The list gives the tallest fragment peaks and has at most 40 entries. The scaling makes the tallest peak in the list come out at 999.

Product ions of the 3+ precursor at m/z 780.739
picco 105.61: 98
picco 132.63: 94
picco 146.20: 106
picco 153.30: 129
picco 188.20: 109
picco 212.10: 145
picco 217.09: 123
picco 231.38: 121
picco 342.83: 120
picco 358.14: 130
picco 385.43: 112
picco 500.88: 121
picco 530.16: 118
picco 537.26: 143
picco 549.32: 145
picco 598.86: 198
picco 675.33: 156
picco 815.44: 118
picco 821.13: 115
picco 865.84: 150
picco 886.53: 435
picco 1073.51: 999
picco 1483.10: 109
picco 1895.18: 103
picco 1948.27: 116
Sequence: IK[TMT6plex]TDGAAPNVAPSDVGGGGGTNR, 0.60 / another sequence or form, 0.40
Precursor neutral mass: 2339.195 Da
Identified fragments: int. PN at 212.10 | y12(2+) at 537.26 | b9(2+) at 549.32 | b10(2+) at 598.86 | y8 at 675.33 | b7 at 886.53 | y12 at 1073.51

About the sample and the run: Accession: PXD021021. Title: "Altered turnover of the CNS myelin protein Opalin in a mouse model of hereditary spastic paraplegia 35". Sample origin: Mus musculus. Experimental condition: material: brain myelin; mixed conditions: wild type and FA2H knockout at 6, 13 and 17 months. Protein digestion was performed with trypsin. Instrument: LTQ Orbitrap Velos. Fragment peaks have been charge-reduced to 1+ wherever their charge could be determined.